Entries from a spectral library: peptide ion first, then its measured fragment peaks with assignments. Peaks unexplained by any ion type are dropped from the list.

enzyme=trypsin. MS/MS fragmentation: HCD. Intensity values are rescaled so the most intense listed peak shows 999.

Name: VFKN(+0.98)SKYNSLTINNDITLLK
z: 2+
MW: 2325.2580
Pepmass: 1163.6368
     mass intensity       ion
  129.102       999    y1-H2O
  147.113       288        y1
  219.151       260        a2
  260.197       551        y2
  276.172       284 internal FK
  474.328       724        y4
  490.269       782        b4
  577.303       256        b5
  587.412       604        y5
  705.392       249        b6
  870.443       425     b15++
  919.008       666     y16++
  919.513       963 y16++ isotope
  930.531       531        y8
  968.019       306 y17-NH3++
  976.519       696     y17++
 1040.575       602     y18++
 1043.608       398        y9
 1144.661       554       y10
 1154.642       432 precursor-H2O++
 1155.142       701 precursor-NH3++
 1182.620       247       b10
 1344.783       335       y12
 1396.744       300       b12
 1458.812       426       y13
 1621.891       417       y14
 1837.006       295       y16
Estimated confidence: 99%

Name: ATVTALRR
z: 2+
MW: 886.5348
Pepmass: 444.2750
     mass intensity       ion
   86.097        36  imm. L/I
  112.087       230 imm. R-NH3
  129.114        15    imm. R
  145.097       405        a2
  173.092       546        b2
  173.129       238 internal TV-CO
  175.119       999        y1
  201.124       157 internal TV
  254.150       285    b3-H2O
  258.175        43      y4++
  272.162        27        b3
  302.172        19 internal TVT
  308.699       145      y5++
  331.221        32        y2
  349.228        16  y6-H2O++
  349.720        34  y6-NH3++
  355.199        43    b4-H2O
  358.233       285      y6++
  373.209        43        b4
  399.751        28  y7-H2O++
  408.757       262      y7++
  426.236        47    b5-H2O
  427.276        73    y3-NH3
  435.270       271 precursor-H2O++
  498.315       178    y4-NH3
  515.342       108        y4
  599.362       492    y5-NH3
  616.389       269        y5
  698.431       235    y6-NH3
  715.456       112        y6
  799.481        39    y7-NH3
Estimated confidence: 99%